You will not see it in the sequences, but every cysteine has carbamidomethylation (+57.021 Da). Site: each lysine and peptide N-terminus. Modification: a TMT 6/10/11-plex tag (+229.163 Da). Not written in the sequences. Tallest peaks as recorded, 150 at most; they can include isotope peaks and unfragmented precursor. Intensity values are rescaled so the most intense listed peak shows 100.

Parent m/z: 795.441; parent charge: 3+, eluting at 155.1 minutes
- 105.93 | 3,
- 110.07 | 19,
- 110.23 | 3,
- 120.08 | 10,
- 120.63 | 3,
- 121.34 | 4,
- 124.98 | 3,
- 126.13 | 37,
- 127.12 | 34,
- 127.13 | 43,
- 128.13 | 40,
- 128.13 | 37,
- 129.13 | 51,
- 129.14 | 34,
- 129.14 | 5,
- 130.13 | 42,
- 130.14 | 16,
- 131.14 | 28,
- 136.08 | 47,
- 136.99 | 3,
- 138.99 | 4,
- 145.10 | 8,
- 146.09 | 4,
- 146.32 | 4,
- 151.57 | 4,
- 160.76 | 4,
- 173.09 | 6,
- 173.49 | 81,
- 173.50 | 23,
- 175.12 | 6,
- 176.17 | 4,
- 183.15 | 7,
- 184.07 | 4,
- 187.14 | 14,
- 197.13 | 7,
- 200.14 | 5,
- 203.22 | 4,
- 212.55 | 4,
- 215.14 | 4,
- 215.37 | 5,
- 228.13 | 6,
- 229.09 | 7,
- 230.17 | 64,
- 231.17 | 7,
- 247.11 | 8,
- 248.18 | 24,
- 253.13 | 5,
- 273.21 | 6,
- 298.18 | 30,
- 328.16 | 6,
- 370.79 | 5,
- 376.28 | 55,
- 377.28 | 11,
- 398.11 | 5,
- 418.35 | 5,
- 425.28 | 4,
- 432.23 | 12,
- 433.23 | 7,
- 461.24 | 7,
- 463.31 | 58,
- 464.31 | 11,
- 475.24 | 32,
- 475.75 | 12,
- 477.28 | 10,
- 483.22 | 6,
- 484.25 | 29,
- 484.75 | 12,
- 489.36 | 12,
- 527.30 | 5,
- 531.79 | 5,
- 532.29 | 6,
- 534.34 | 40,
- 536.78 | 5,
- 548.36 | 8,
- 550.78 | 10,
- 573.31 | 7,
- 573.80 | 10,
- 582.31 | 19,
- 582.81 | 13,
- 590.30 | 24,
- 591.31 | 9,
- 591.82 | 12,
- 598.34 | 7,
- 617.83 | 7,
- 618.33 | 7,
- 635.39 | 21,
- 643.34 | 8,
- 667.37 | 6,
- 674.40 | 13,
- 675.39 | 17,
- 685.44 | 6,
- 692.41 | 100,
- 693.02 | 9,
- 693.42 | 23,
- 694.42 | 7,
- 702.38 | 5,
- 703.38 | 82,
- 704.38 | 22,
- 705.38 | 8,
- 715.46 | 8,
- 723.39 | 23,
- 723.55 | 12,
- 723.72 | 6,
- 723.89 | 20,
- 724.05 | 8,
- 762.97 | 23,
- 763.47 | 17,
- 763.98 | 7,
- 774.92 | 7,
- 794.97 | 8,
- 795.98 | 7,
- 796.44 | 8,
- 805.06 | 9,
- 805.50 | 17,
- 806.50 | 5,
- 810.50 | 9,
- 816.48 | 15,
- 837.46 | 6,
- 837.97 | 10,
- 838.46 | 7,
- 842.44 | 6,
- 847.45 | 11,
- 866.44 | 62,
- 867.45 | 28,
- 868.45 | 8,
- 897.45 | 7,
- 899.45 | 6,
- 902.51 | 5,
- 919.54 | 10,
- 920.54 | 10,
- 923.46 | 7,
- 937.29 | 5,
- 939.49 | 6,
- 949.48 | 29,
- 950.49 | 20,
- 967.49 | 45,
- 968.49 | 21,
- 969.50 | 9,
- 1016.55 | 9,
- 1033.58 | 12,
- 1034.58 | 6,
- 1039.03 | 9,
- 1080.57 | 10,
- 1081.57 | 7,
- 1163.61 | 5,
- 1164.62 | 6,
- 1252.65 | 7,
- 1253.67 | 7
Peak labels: 376.28: y1 +K, 463.31: y2 +S, 534.34: y3 +A, 635.39: y4 +T, 692.41: y5 +G, 805.50: y6 +L, 919.54: y7 +N, 1033.58: y8 +N, 432.23: b2 +SD, 590.30: b4 +TG, 703.38: b5 +L, 866.44: b6 +Y, 967.49: b7 +T, 1080.57: b8 +I, 1252.65: b10 +TA, 674.40: y5-H2O, 675.39: y5-NH3, 902.51: y7-NH3, 1016.55: y8-NH3, 949.48: b7-H2O, 1163.61: b9-H2O, 939.49: a7, 145.10: int TA-CO, 173.09: int TA, 187.14: int TI-CO, 197.13: int TI-H2O, 200.14: int NL-CO, 215.14: int TI, 228.13: int NL, 229.09: int NN, 328.16: int VNN, 136.08: immonium Y, 230.17: tag ion, 126.13: tag reporter, 127.12: tag reporter, 127.13: tag reporter, 128.13: tag reporter, 128.13: tag reporter, 129.13: tag reporter, 129.14: tag reporter, 129.14: tag reporter, 130.13: tag reporter, 130.14: tag reporter, 131.14: tag reporter, 231.17: tag ion iso1, 377.28: y1 iso1, 433.23: b2 iso1, 464.31: y2 iso1, 693.42: y5 iso1, 694.42: y5 iso2, 704.38: b5 iso1, 705.38: b5 iso2, 806.50: y6 iso1, 867.45: b6 iso1, 868.45: b6 iso2, 920.54: y7 iso1, 950.49: b7-H2O iso1, 968.49: b7 iso1, 969.50: b7 iso2, 1034.58: y8 iso1, 1081.57: b8 iso1, 1164.62: b9-H2O iso1
ID: SDTGLYTITAVNNLGTASK (almost certain, 99%)
PTMs: only the fixed ones
Share of listed intensity explained: 62%
Bond coverage: 15 of 18
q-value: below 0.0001
Neutral mass: 2383.301 Da
Residues the ladder does not order: S1-D2, T3-G4, T9-A10

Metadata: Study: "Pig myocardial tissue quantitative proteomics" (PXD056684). Taxon: Sus scrofa domesticus. Myocardial proteins were digested with trypsin on 30K filters and labelled with TMT10plex. Peptides were separated on a 50 cm C18 nano-column with a 300 min gradient and analysed on an Orbitrap Fusion by DDA with HCD fragmentation. Conditions of this sample: strain: Large White; material: myocardial tissue. Protease used: trypsin. Tandem mass spectra were obtained on Orbitrap Fusion by means of HCD fragmentation.